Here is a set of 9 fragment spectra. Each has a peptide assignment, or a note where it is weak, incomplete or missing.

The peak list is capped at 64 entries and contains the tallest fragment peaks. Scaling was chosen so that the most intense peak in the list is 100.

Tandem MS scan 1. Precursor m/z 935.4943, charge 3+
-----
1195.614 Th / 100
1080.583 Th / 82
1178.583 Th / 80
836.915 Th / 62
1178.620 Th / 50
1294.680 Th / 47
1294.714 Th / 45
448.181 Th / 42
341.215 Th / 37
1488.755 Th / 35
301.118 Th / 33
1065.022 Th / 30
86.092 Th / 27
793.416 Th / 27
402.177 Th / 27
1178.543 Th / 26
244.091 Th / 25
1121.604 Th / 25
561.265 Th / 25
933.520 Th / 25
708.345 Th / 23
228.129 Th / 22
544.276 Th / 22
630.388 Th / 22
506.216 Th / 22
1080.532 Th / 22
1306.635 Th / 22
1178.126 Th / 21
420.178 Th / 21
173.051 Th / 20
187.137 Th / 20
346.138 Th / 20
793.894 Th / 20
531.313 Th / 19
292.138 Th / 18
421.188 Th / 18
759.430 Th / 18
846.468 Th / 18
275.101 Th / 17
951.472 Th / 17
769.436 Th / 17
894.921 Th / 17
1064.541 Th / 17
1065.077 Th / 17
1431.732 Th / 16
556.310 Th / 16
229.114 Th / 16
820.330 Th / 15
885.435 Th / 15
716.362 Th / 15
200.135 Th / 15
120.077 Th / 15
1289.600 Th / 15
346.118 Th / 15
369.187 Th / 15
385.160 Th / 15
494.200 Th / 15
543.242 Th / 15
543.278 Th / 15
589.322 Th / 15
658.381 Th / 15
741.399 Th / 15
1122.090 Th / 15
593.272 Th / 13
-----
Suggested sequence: unidentified

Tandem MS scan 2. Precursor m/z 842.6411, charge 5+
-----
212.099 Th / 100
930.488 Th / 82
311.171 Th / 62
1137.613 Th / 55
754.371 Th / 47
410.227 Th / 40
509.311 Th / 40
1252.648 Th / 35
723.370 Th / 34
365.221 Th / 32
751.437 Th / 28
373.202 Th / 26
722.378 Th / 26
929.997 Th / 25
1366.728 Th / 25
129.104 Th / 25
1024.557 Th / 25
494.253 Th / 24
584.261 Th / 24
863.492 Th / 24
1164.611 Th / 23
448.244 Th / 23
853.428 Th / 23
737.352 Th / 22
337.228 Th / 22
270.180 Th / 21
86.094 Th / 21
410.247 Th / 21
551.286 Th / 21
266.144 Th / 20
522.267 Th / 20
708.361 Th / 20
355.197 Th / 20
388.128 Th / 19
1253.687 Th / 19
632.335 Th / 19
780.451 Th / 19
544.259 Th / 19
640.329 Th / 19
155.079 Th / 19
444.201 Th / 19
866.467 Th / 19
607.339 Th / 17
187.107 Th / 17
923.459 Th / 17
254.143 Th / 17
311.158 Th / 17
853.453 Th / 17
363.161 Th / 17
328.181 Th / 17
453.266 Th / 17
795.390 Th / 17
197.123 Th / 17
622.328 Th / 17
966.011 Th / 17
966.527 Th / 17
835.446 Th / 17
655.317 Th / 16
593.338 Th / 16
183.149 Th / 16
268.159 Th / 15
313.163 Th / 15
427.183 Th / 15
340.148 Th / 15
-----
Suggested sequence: no reliable match

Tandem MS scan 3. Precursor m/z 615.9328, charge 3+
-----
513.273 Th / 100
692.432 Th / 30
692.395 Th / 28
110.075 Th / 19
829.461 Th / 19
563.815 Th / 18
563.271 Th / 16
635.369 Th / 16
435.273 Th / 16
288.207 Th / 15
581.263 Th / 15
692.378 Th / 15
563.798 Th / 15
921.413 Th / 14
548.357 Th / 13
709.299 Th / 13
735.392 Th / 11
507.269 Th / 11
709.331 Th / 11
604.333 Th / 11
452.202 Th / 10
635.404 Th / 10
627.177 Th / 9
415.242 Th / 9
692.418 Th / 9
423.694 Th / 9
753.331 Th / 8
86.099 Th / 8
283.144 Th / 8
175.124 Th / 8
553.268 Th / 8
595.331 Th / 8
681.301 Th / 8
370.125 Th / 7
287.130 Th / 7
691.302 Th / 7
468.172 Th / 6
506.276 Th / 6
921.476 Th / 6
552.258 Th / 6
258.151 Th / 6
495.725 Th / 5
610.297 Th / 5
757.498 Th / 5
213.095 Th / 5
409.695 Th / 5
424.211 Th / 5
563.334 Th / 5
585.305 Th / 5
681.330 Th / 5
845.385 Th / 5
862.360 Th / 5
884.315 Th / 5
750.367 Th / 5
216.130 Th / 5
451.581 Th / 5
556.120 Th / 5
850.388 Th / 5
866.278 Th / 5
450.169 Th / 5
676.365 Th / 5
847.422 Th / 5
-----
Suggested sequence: not identified

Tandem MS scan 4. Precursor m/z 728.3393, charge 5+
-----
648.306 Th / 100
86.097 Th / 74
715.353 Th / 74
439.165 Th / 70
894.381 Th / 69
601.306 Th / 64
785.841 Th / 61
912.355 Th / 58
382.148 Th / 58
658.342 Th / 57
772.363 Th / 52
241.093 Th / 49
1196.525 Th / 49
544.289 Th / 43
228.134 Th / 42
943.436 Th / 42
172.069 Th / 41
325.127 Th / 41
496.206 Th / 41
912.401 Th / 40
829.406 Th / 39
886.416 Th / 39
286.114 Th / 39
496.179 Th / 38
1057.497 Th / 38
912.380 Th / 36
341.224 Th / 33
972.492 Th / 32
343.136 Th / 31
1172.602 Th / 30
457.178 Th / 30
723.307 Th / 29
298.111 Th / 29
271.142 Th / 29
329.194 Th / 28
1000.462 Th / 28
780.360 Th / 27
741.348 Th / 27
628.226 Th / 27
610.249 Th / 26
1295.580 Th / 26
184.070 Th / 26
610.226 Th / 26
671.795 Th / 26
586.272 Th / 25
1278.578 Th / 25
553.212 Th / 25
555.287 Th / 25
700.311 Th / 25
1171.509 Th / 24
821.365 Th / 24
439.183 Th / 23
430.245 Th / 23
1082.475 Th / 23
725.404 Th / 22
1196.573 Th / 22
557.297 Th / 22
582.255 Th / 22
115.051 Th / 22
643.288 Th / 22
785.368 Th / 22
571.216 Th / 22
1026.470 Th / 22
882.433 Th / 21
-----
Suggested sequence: no reliable match

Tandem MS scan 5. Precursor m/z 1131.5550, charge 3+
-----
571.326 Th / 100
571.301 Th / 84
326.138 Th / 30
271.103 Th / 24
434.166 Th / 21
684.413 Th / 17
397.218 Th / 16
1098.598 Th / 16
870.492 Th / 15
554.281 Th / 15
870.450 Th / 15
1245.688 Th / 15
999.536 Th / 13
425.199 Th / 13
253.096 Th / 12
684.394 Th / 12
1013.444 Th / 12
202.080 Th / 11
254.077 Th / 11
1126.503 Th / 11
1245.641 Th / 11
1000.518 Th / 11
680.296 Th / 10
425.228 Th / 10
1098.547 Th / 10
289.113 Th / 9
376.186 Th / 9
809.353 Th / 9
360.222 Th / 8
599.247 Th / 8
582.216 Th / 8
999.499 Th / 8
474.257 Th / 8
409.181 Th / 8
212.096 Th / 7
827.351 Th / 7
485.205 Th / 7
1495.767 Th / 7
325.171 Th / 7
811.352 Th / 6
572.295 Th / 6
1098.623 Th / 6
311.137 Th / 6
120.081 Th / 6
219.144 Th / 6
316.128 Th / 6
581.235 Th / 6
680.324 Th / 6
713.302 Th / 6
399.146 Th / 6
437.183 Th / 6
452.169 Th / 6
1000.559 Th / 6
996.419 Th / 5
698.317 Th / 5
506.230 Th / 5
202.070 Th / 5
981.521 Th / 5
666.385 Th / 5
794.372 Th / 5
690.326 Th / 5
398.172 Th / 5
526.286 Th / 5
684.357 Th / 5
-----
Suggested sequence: no reliable match

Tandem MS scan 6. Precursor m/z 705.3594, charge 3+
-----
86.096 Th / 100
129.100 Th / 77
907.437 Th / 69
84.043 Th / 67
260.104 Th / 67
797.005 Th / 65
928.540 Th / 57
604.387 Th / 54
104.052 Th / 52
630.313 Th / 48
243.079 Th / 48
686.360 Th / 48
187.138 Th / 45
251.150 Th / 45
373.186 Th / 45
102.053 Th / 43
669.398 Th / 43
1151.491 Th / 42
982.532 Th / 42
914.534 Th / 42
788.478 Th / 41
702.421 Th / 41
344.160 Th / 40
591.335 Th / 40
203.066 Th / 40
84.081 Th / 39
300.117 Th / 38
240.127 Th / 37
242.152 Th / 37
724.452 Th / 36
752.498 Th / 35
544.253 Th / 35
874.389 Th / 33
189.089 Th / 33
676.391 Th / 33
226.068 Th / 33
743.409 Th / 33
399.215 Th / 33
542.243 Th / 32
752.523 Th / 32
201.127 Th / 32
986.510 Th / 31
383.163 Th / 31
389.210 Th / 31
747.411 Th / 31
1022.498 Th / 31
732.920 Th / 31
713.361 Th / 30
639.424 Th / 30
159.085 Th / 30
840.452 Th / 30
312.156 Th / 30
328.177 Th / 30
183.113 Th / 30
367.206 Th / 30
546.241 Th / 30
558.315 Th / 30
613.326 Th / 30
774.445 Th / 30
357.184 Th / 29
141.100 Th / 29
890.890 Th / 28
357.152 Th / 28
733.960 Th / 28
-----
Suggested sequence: unidentified

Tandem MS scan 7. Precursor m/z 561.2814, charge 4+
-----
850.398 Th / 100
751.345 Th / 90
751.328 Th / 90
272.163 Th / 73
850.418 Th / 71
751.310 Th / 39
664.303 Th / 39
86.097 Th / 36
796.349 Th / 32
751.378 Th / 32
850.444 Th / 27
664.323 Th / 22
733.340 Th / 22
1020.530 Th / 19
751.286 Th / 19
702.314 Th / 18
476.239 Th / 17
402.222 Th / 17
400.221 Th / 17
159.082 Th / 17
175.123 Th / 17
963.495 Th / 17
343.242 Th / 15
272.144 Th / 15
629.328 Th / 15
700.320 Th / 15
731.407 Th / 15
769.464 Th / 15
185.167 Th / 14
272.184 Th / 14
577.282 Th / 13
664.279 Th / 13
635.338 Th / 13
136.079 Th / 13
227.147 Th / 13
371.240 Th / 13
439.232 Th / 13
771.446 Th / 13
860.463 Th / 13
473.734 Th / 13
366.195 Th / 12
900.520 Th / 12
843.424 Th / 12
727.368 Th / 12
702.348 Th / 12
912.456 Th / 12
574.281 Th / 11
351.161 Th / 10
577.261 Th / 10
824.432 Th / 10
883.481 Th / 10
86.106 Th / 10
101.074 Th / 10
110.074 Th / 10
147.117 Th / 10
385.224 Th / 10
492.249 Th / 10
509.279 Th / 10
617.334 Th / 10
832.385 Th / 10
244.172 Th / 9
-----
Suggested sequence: unknown

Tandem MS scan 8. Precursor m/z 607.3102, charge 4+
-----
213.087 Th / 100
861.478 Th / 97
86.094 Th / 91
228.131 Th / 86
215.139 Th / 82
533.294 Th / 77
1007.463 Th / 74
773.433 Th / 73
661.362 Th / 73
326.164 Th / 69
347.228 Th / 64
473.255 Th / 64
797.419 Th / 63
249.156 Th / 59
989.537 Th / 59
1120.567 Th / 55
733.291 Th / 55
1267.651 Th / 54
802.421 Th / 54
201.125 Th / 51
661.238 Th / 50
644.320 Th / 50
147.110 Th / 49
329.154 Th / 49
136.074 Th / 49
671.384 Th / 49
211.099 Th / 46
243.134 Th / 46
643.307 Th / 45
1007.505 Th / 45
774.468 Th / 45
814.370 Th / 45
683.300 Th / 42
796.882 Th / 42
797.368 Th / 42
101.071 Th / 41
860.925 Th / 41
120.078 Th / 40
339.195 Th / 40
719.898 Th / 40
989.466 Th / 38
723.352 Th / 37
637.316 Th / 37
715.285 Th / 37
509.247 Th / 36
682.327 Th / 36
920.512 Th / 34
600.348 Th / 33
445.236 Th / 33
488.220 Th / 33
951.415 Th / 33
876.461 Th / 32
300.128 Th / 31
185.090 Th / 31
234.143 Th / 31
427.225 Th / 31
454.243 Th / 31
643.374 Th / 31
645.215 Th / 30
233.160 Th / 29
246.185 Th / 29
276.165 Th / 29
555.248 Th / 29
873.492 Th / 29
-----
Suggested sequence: no confident match

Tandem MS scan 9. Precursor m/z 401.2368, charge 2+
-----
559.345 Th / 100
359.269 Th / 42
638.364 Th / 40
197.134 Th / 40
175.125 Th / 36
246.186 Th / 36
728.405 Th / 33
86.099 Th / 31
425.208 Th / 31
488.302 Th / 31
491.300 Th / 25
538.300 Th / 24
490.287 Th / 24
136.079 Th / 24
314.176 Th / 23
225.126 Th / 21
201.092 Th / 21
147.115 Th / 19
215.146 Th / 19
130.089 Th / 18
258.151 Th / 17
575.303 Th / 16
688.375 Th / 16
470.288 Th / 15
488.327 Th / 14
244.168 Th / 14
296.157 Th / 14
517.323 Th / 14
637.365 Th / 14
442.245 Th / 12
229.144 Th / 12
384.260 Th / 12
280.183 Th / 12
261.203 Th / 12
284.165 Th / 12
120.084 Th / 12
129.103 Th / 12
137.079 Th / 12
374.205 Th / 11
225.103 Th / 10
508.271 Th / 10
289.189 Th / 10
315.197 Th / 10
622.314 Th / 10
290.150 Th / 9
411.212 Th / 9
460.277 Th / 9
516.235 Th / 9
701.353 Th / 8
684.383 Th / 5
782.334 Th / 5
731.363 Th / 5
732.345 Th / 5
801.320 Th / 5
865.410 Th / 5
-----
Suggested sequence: ELAELVK (90%)
Molecular formula: C36H64N8O12
Monoisotopic mass: 800.4644 Da
Order not shown by the fragments: E1-L2
Identified fragments: Imm-L/I at 86.10 | y1-H2O at 129.10 | y1-NH3 at 130.09 | y1 at 147.12 | a2 at 215.15 | b2-H2O at 225.13 | y2 at 246.19 | y5²⁺ at 280.18 | b3-H2O at 296.16 | b3 at 314.18 | y3 at 359.27 | b4-H2O at 425.21 | y4 at 488.30 | b5-H2O at 538.30 | y5 at 559.35 | b6-H2O at 637.37

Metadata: Material from Homo sapiens was analysed. Deep one-shot shotgun proteome profiling of an adult human dermal fibroblast cell line using a two-meter monolithic silica C18 capillary column without prefractionation. Triplicate measurements were merged to build a customised protein database for a project on iPS cells. Cleaved with trypsin. Instrument | TripleTOF 5600.